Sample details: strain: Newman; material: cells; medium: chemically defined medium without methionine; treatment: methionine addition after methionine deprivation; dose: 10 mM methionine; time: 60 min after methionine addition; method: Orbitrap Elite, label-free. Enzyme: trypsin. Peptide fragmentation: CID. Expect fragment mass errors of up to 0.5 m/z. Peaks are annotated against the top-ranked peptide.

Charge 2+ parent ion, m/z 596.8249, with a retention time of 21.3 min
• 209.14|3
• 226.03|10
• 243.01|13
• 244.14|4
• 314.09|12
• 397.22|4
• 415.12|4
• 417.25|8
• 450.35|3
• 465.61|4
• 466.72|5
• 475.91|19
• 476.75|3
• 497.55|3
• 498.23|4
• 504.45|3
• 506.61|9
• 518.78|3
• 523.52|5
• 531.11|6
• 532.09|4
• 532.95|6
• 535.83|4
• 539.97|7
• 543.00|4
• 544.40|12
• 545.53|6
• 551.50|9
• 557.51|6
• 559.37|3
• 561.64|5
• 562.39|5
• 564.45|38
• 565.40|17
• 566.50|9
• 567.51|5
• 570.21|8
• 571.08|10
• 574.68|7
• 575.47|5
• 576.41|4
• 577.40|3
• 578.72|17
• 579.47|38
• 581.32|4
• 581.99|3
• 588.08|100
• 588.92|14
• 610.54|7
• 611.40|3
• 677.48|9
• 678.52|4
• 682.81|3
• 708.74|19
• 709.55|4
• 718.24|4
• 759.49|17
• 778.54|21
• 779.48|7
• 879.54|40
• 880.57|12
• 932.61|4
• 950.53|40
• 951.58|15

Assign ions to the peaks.
- 417.25: y3 +NKR
- 564.45: y4 +F
- 677.48: y5 +L
- 778.54: y6 +T
- 879.54: y7 +T
- 950.53: y8 +A
- 475.91: y8++
- 243.01: b2 +NQ
- 314.09: b3 +A
- 415.12: b4 +T
- 932.61: y8-H2O
- 226.03: b2-NH3
- 397.22: b4-H2O
- 498.23: b5-H2O
- 759.49: b7-NH3
- 588.08: parent-H2O++
- 565.40: y4 iso1
- 678.52: y5 iso1
- 779.48: y6 iso1
- 880.57: y7 iso1
- 951.58: y8 iso1

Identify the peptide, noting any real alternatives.
1) NQATTLFNKR (0.99)

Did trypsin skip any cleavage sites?
Missed after K9; count 1.

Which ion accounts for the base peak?
Ion parent-H2O++ is the peak at m/z 588.08: the whole peptide after loss of water.

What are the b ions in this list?
b2, b3 and b4.

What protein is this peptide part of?
Uncharacterized protein (NWMN_1727, A0A0H3K986), residues 3 to 12.